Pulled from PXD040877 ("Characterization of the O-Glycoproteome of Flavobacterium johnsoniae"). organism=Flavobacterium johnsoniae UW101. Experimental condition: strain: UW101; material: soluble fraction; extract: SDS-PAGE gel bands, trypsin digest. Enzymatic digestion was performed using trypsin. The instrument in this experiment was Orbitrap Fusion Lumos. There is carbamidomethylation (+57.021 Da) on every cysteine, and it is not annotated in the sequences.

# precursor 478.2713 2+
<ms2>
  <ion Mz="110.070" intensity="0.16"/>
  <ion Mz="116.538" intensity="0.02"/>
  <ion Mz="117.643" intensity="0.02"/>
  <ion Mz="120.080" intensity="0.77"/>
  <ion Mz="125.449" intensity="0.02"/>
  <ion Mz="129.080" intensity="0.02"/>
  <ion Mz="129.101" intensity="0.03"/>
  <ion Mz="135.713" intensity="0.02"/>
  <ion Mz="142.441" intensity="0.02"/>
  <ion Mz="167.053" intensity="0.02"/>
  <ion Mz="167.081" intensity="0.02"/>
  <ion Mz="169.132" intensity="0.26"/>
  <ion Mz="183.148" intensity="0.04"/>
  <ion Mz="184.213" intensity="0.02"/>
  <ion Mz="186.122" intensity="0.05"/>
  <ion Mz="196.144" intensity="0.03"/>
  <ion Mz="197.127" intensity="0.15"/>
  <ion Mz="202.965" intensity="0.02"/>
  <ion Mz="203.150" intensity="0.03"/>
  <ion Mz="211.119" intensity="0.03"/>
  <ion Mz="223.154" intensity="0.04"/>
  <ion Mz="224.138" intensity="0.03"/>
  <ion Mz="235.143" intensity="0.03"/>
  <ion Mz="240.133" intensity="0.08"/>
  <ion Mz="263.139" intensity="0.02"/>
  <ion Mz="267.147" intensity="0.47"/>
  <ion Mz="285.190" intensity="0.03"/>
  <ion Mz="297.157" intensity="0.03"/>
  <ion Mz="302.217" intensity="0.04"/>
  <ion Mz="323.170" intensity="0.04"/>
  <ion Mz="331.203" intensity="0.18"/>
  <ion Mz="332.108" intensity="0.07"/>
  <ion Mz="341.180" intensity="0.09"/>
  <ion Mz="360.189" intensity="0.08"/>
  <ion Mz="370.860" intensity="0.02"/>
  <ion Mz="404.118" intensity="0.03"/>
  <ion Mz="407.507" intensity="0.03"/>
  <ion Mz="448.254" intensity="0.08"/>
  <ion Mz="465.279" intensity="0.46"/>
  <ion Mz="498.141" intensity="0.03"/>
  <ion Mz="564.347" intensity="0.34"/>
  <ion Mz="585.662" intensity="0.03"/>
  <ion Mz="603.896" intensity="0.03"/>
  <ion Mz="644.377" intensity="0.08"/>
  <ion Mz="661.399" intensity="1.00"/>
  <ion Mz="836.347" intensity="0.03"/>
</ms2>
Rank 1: FFPVYVR[Dimethyl]
Posterior probability: 90%
Elemental formula: C50H70N10O9; Calculated monoisotopic mass: 954.5327 Da; Precursor error: -4.9 ppm; Intensity explained: 79%; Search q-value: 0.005; Protein: Cytochrome c, class I (Fjoh_2538, A5FGW1); Position in protein: 4-10; Organism: Flavobacterium johnsoniae; Order not shown by the fragments: none
Assigned peaks: 120.08 imm(F), 169.13 internal-PV-CO, 186.12 y1-NH3, 197.13 internal-PV, 203.15 y1, 235.14 internal-VY-CO, 263.14 internal-VY, 267.15 a2, 285.19 y2-NH3, 302.22 y2, 331.20 y5++, 360.19 internal-PVY, 448.25 y3-NH3, 465.28 y3, 564.35 y4, 644.38 y5-NH3, 661.40 y5